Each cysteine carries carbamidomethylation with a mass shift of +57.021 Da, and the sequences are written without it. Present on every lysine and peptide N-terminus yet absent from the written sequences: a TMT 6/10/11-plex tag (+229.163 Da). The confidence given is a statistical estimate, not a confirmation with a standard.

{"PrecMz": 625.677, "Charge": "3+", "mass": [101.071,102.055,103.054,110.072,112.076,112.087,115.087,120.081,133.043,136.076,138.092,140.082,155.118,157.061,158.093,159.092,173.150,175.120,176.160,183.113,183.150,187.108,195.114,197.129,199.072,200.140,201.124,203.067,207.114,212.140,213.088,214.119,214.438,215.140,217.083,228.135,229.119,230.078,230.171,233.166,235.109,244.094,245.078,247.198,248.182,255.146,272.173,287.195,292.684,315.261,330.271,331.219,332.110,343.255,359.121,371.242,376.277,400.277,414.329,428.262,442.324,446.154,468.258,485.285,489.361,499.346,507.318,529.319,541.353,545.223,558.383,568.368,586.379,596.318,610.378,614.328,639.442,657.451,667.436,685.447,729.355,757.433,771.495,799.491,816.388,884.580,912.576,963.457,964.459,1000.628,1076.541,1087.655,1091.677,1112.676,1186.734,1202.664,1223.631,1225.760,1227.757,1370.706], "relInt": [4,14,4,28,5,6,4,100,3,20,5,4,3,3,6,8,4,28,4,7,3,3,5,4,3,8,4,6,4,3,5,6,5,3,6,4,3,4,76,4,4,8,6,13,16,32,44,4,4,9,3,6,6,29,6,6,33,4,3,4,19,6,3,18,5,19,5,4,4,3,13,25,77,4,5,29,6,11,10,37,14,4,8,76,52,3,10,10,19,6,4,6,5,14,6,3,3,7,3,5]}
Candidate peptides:
* LVGSVNLFSDENVPR: high, 99%
Modified residues: only the fixed ones
Theoretical neutral mass: 1874.0101 Da
Share of listed intensity explained: 71%
Observed mass: 1874.009 Da
Order not shown by the fragments: none
Matched peaks: {"102.055": "immonium E", "112.087": "immonium R-17", "120.081": "immonium F", "158.093": "y1-17", "175.120": "y1", "187.108": "int. SV", "197.129": "int. VP", "200.140": "int. NL-28", "203.067": "int. SD", "207.114": "int. FS-28", "214.119": "int. VN", "217.083": "int. DE-28", "228.135": "int. NL", "230.171": "tag ion", "235.109": "int. FS", "244.094": "int. EN", "245.078": "int. DE", "255.146": "y2-17", "272.173": "y2", "315.261": "a1", "332.110": "int. SDE", "343.255": "b1", "359.121": "int. DEN", "371.242": "y3", "414.329": "a2", "442.324": "b2", "446.154": "int. SDEN", "468.258": "y4-17", "485.285": "y4", "499.346": "b3", "558.383": "a4", "568.368": "b4-18", "586.379": "b4", "596.318": "y5-18", "614.328": "y5", "657.451": "a5", "667.436": "b5-18", "685.447": "b5", "729.355": "y6", "771.495": "a6", "799.491": "b6", "816.388": "y7", "884.580": "a7", "912.576": "b7", "963.457": "y8", "1076.541": "y9"}

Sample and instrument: Sample species: Homo sapiens. For digestion, trypsin was used. These spectra were measured on Q Exactive HF-X. Note that fragments of known charge are reported as if singly charged.